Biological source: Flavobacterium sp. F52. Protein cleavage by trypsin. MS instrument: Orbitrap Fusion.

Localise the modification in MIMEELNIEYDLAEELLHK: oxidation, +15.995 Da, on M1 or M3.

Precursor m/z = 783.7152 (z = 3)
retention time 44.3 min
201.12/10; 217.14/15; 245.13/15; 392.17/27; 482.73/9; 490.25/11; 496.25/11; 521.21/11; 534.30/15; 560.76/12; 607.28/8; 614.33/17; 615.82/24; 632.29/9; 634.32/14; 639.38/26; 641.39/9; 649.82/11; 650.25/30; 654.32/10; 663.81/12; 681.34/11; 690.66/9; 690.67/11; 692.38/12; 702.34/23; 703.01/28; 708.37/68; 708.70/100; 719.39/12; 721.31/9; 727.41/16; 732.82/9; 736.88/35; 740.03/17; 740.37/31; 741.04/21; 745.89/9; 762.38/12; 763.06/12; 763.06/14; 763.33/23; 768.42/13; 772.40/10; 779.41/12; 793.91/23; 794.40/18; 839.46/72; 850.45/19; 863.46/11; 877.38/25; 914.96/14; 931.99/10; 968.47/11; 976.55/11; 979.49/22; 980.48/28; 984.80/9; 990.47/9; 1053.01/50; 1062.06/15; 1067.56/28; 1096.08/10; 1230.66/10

The modified residue is M3: MIM(ox)EELNIEYDLAEELLHK. b2 at 245.13 and y17 2+ at 1053.01 will fit M3 but will not fit M1.

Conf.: 99%
Matched peaks:
y5: 639.38
y6: 768.42
y7: 839.46
y9: 1067.56
y9 2+: 534.30
y10 2+: 615.82
y12 2+: 736.88
y13 2+: 793.91
y14 2+: 850.45
y15 2+: 914.96
y16 2+: 979.49
y17 2+: 1053.01
y17 3+: 702.34
y18 3+: 740.03
b2: 245.13
b3: 392.17
b4: 521.21
b5: 650.25
b6: 763.33
b7: 877.38
b8: 990.47
a2: 217.14
p-CH4SO 3+: 762.38
y18 3+ isotope: 740.37